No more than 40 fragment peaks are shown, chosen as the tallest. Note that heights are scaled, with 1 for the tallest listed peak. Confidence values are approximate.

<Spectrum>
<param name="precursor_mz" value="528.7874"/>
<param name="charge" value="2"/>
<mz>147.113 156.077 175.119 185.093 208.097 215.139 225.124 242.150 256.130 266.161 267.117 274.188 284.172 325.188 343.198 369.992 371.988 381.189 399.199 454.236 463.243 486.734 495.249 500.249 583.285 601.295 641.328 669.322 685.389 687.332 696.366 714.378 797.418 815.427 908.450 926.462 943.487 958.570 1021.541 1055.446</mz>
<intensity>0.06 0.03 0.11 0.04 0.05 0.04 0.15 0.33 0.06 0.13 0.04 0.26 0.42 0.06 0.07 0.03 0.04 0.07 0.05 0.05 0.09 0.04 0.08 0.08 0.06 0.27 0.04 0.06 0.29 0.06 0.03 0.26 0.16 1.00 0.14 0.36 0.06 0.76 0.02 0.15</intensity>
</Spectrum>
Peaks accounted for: 147.113 -> y1 +K; 284.172 -> y2 +H; 399.199 -> y3 +D; 500.249 -> y4 +T; 601.295 -> y5 +T; 714.378 -> y6 +L; 815.427 -> y7 +T; 943.487 -> y8 +Q; 242.150 -> b2 +IQ; 343.198 -> b3 +T; 266.161 -> y2-H2O; 381.189 -> y3-H2O; 583.285 -> y5-H2O; 696.366 -> y6-H2O; 797.418 -> y7-H2O; 926.462 -> y8-NH3; 463.243 -> y8-H2O^2; 225.124 -> b2-NH3; 325.188 -> b3-H2O; 215.139 -> int TL
Proposed sequence: IQTLTTDHK (high, 99%)
Chemical formula: C45H77N13O16
Monoisotopic mass: 1055.5611 Da
Precursor mass error: -0.8 ppm
Explained intensity: 61%
Bonds covered: 8 of 8
Stretches of unproven order: none

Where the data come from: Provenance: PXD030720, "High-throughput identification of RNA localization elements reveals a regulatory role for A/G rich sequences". organism=Mus musculus. Recorded for this sample: material: RNA pull-down eluate from differentiated neuronal cell lysate; extract: desthiobiotinylated RNA affinity purification. The protein sample was treated with trypsin for digestion. Acquisition was done on Q Exactive HF. The software merged each recognised isotope cluster into one peak at charge 1.